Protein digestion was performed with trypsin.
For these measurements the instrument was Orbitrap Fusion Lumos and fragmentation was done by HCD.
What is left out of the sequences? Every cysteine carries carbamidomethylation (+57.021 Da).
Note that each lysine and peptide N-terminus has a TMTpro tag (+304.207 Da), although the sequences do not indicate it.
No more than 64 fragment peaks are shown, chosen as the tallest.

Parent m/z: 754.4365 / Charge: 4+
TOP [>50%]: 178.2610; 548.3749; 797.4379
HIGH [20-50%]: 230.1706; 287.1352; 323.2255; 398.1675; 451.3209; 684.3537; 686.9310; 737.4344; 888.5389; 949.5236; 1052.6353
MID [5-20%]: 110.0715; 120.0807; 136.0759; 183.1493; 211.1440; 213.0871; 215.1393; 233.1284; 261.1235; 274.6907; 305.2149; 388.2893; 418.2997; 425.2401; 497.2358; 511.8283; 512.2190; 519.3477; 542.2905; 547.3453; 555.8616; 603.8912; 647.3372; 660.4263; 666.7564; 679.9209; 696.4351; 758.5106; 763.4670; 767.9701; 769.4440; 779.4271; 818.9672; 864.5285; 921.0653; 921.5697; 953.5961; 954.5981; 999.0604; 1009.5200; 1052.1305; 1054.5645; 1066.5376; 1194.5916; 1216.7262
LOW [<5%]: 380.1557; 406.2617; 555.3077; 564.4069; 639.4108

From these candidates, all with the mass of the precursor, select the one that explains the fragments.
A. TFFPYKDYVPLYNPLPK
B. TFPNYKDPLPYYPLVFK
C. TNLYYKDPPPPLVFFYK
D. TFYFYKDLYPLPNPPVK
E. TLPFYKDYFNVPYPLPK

Select E (TLPFYKDYFNVPYPLPK). Counting the matched b and y ions gives 6 for A, 3 for B, 2 for C, 2 for D and 13 for E.

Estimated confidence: very high, 99%
Assignments:
immonium F	120.08
immonium Y	136.08
y2^2	274.69
tag ion	305.21
b1	406.26
y1	451.32
b2	519.35
y2	548.37
b6^2	679.92
b7^2	737.43
y4	758.51
b4	763.47
b8^2	818.97
y5	921.57
b10^2	949.52
b11^2	999.06